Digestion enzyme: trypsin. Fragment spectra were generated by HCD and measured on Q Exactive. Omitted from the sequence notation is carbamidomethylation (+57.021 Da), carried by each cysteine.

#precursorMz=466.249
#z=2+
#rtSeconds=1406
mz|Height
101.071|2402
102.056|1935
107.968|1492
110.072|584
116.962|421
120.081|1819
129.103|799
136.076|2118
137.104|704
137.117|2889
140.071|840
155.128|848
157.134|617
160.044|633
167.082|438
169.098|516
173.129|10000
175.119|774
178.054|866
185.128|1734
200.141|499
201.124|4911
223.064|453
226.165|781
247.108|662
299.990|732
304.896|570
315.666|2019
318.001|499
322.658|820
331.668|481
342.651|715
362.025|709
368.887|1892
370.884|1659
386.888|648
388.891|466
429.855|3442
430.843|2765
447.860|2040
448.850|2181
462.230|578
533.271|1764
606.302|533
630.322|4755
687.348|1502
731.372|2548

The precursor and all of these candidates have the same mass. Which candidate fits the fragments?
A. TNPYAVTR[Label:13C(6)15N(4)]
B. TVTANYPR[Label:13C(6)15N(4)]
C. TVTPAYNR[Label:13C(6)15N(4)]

Answer: C (TVTPAYNR[Label:13C(6)15N(4)]).

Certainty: very strong
Ion assignments:
136.076: imm(Y)
169.098: internal PA
173.129: a2
185.128: y1
201.124: b2
315.666: y5++
462.230: y3
533.271: y4
630.322: y5
731.372: y6